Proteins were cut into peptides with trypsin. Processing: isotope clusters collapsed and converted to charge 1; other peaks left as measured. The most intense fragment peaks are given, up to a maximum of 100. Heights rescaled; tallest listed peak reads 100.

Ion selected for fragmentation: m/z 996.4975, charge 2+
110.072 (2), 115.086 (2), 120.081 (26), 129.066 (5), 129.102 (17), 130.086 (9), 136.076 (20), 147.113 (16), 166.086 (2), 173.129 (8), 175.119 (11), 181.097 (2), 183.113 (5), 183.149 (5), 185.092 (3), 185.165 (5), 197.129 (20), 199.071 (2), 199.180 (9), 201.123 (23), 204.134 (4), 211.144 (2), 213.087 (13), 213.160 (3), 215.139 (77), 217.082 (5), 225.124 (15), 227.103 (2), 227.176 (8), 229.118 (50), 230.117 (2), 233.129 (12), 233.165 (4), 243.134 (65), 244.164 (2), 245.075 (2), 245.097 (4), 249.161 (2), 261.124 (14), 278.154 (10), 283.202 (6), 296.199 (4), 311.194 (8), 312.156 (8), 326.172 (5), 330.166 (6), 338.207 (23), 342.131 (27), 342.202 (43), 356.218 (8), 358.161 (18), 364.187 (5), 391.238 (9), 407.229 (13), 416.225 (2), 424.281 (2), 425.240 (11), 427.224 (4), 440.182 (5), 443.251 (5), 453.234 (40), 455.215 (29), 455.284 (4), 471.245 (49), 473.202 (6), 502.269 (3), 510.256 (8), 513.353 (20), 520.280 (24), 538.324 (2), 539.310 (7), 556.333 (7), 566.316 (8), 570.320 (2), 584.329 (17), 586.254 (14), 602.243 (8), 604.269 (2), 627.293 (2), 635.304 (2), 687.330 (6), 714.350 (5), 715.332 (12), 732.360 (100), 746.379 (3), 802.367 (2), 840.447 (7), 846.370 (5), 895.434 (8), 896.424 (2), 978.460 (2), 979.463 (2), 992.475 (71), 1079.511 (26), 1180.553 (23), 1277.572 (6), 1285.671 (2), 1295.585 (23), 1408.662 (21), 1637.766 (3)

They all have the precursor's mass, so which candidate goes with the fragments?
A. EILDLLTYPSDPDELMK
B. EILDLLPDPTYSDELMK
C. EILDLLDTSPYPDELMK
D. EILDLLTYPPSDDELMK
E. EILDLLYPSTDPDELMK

EILDLLDTSPYPDELMK, candidate C.

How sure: secure
Assignments:
* 129.102 = y(1)-H2O
* 130.086 = y(1)-NH3
* 136.076 = imm(Y)
* 147.113 = y(1)
* 185.092 = int SP
* 199.071 = int DT-H2O
* 199.180 = int IL-CO
* 201.123 = int LD-CO
* 213.087 = int PD
* 215.139 = a(2)
* 217.082 = int DT
* 225.124 = b(2)-H2O
* 227.176 = int IL
* 229.118 = int LD
* 243.134 = b(2)
* 245.075 = int DE
* 261.124 = y(2)-NH3
* 278.154 = y(2)
* 312.156 = int LDT-H2O
* 330.166 = int LDT
* 338.207 = b(3)-H2O
* 342.131 = int PDE
* 342.202 = int ILD
* 356.218 = b(3)
* 358.161 = int DEL
* 391.238 = y(3)
* 443.251 = a(4)
* 453.234 = b(4)-H2O
* 455.215 = int PDEL
* 455.284 = int ILDL
* 471.245 = b(4)
* 473.202 = int PYPD
* 502.269 = y(4)-H2O
* 520.280 = y(4)
* 556.333 = a(5)
* 566.316 = b(5)-H2O
* 584.329 = b(5)
* 586.254 = int PDELM
* 602.243 = int PYPDE
* 635.304 = y(5)
* 714.350 = y(6)-H2O
* 715.332 = y(6)-NH3
* 732.360 = y(6)
* 992.475 = y(8)
* 1079.511 = y(9)
* 1180.553 = y(10)
* 1277.572 = y(11)-H2O
* 1295.585 = y(11)
* 1408.662 = y(12)